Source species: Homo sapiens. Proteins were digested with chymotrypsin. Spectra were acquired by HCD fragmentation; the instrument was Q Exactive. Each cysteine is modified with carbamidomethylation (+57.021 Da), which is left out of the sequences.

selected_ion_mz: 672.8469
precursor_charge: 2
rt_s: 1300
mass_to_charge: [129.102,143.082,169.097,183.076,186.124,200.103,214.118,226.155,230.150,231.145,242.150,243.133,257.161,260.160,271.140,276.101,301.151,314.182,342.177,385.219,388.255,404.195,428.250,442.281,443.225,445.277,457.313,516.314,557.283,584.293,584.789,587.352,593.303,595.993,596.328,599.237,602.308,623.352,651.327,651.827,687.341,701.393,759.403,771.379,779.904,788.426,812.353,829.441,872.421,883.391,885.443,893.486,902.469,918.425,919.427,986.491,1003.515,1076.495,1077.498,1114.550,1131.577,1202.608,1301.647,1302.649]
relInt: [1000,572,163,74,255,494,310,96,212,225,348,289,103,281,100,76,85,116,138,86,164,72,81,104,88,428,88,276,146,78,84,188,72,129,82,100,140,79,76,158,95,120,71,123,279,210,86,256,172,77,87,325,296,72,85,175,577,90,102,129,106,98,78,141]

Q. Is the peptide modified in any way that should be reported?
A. The answer is no.

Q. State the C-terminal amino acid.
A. Leucine or isoleucine, written L/I.

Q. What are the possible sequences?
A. AAAQTNSNAAGKQL
Match probability: 99%

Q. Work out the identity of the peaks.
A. 143.082 = b2 | 186.124 = a3 | 200.103 = int. AQ | 214.118 = b3 | 242.150 = y2-H2O | 243.133 = y2-NH3 | 257.161 = int. KQ | 260.160 = y2 | 271.140 = int. AAQ | 301.151 = int. AQT | 314.182 = a4 | 342.177 = b4 | 385.219 = int. AGKQ | 388.255 = y3 | 428.250 = y4-NH3 | 443.225 = b5 | 445.277 = y4 | 516.314 = y5 | 557.283 = y11-H2O++ | 587.352 = y6 | 701.393 = y7 | 788.426 = y8 | 812.353 = b9-NH3 | 883.391 = b10-NH3 | 885.443 = y9-NH3 | 902.469 = y9 | 986.491 = y10-NH3 | 1003.515 = y10 | 1114.550 = y11-NH3 | 1131.577 = y11 | 1202.608 = y12

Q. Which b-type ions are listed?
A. b2, b3, b4 and b5.

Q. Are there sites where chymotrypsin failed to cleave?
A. No site was missed.